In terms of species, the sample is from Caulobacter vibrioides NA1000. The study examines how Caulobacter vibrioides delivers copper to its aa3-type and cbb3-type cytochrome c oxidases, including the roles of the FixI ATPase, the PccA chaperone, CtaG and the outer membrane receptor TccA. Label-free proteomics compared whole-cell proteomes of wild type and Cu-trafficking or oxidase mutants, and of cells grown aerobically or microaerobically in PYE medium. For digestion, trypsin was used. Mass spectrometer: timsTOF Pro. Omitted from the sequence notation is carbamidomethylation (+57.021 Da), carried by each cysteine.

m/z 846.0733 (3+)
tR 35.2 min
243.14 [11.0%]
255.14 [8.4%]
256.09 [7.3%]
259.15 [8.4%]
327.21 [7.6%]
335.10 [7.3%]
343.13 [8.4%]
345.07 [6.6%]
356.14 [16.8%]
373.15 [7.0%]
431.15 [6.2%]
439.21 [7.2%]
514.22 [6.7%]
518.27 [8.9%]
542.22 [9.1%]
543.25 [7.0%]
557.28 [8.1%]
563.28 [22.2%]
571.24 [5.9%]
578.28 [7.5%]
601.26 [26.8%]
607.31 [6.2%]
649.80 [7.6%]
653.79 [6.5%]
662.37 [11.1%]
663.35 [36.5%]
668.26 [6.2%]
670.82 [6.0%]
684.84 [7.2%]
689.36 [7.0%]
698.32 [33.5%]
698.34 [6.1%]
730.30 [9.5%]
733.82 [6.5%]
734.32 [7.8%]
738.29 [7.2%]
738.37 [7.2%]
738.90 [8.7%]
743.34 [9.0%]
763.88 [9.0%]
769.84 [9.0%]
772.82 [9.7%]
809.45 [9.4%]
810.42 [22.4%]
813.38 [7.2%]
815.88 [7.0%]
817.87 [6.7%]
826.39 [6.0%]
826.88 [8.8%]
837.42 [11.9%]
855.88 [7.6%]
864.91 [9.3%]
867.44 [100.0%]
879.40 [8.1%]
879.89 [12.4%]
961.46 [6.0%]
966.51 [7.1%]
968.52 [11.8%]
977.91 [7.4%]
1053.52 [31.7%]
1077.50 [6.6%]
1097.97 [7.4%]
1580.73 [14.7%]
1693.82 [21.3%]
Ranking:
1. SGNDNLKPEEVDNASVGFVYQ[+0.9840]PR - 0.85
2. something unlisted - 0.15
PTMs: deamidation on Q21
Precursor error: +4.1 ppm
Matched intensity: 44%
Bonds covered: 7 of 22
From protein: TonB-dependent outer membrane receptor (CCNA_01034, A0A0H3C8G9)
Neutral mass: 2535.198 Da
Labelled peaks: 867.44 y7; 663.35 y5; 698.32 b13-NH3++; 1053.52 y9; 601.26 b6; 810.42 y6; 356.14 int PEE; 518.27 y9-H2O++; 826.88 b16-NH3++; 255.14 y2-NH3; 734.32 b14-NH3++ isotope; 649.80 b12++; 966.51 y8; 733.82 b14-NH3++; 826.39 b16-H2O++